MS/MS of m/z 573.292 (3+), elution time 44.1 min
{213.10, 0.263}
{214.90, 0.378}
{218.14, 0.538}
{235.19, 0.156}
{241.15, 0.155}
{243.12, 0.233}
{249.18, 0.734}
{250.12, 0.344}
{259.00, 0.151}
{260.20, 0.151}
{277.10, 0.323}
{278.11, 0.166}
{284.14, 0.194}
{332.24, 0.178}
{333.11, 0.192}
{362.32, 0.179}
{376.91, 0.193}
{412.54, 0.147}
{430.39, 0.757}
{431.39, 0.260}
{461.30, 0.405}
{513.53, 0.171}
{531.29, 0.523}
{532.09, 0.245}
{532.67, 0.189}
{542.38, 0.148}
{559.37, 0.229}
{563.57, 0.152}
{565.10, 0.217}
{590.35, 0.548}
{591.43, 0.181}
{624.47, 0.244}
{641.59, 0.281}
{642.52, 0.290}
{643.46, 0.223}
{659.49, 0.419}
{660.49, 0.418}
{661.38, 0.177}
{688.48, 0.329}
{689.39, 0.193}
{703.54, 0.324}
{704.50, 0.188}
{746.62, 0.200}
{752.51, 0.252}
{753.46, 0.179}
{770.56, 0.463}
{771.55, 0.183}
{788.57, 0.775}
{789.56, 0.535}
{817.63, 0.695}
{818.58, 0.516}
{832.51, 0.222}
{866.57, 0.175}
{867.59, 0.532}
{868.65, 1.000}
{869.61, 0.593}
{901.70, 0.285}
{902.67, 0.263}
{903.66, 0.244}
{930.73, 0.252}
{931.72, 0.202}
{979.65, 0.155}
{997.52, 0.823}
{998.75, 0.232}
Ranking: {"KVPSFEELEQTPDAK": "99%"}
Mods: none | Molecular formula: C76H120N18O27 | Monoisotopic mass: 1716.8570 Da | Matched intensity: 30% | Bond coverage: 9 of 14 | Residues the ladder does not order: K1-S4, P12-D13, A14-K15
Fragment assignments: 218.14 y2, 412.54 b4, 430.39 y4, 431.39 y4 13C, 531.29 y5, 532.09 y5 13C, 542.38 b5-NH3, 559.37 b5, 642.52 y6-NH3, 659.49 y6, 688.48 b6, 689.39 b6 13C, 788.57 y7, 817.63 b7, 901.70 y8, 930.73 b8

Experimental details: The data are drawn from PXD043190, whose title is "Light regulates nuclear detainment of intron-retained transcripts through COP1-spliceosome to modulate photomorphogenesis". Organism: Arabidopsis thaliana. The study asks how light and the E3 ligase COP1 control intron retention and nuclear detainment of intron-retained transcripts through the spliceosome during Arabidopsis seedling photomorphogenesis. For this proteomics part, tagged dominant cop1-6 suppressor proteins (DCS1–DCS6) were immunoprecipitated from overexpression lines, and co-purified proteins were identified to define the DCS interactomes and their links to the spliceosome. Sample details: genotype: DCS4 overexpression (Flag tag); treatment: immunoprecipitation bait DCS4 (Flag tag). The protease used was trypsin. Spectra were acquired by HCD fragmentation; the instrument was Orbitrap Fusion. The fragment scans are low resolution (about ±0.5 m/z).